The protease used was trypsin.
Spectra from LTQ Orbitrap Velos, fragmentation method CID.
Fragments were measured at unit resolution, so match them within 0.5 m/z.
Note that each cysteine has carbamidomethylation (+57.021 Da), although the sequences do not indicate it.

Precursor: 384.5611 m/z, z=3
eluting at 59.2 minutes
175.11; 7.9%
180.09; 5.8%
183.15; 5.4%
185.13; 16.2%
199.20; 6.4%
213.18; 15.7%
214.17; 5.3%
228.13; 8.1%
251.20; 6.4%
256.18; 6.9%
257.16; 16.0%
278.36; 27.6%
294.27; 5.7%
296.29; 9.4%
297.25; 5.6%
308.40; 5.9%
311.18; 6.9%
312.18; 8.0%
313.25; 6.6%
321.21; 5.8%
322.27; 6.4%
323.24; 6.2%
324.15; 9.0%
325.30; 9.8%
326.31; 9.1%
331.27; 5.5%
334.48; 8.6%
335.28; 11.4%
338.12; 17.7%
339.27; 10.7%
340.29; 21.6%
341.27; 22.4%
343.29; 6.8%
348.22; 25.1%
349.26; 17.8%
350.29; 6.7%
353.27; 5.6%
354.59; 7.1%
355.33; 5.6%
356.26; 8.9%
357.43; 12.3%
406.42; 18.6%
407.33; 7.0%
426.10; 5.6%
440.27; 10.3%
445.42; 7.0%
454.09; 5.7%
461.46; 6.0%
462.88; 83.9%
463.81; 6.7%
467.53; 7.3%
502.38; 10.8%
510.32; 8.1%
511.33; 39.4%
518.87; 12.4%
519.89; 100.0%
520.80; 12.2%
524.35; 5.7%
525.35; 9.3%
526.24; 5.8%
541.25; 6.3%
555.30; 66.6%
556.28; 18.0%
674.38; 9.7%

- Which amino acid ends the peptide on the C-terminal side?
  K, that is, lysine.

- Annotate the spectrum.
  341.27 y3, 440.27 y4, 511.33 y5, 256.18 y5^2+, 674.38 y6, 462.88 y8^2+, 519.89 y9^2+, 228.13 b2, 321.21 b5^2+, 312.18 b5-18^2+, 324.15 b3-17 or y3-17, 406.42 y7^2+ or b7^2+

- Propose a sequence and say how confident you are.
  LNLHYAVVSK[+8.0142]
Confidence: almost certain